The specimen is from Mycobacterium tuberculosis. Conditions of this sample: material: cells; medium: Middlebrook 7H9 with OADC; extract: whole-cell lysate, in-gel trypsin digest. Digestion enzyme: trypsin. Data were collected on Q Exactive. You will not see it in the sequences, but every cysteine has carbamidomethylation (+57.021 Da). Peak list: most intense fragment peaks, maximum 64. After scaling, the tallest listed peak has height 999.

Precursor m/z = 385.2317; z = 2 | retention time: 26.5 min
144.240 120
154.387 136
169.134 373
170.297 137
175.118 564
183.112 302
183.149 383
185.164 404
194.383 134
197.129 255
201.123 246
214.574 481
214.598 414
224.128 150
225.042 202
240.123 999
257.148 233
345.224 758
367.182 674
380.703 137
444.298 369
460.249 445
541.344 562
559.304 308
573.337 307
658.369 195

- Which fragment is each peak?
  y3 345.224, y1 175.118, y4 460.249, a2 169.134, y5 573.337, b2 197.129

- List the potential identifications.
  VPIDGLR 0.95

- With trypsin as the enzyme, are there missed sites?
  It has none.

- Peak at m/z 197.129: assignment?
  The peak at m/z 197.129 comes from b2, that is, the first 2 residues (VP), charge 1+.

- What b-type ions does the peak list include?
  b2.